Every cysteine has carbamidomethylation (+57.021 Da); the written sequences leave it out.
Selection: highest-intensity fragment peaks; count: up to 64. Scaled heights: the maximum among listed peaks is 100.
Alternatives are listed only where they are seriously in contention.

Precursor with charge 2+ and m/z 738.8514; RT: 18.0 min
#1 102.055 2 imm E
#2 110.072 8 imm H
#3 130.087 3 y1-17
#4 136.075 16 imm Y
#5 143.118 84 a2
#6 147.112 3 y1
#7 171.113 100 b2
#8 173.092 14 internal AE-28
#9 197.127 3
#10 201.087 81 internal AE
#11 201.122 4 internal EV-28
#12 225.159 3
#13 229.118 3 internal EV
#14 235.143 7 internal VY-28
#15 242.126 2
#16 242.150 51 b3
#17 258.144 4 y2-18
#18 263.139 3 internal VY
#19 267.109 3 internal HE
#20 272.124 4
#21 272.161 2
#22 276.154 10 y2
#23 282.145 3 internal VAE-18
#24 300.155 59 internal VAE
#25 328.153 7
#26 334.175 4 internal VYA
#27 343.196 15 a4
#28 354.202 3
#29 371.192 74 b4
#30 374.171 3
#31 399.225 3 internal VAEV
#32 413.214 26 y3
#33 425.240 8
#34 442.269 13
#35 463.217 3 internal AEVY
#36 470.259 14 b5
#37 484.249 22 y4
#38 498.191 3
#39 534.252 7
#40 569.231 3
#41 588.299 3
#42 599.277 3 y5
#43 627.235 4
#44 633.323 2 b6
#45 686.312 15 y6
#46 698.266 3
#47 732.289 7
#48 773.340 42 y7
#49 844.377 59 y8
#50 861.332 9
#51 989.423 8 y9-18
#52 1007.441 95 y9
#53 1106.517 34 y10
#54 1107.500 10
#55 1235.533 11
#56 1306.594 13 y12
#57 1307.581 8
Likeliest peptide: AVAEVYASSDAHEK
Confidence: very strong, 99%
Alternatives: n/a
Mods: none
Molecular formula: C63H97N17O24
Matched intensity: 88%
Cleavages seen: 12 of 13
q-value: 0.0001
From protein: Catalase-peroxidase 1 (katG1, Q7A978)
Residues: 692-705
Measured neutral mass: 1475.688 Da

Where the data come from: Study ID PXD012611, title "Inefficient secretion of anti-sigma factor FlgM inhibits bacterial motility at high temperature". Organism(s): Escherichia coli. Recorded for this sample: run type: fraction series; material: cells; pool: peptides of all growth temperatures (37°C and 42°C); extract: high pH reversed-phase peptide fraction. Proteins were digested with trypsin. Instrument: Q Exactive.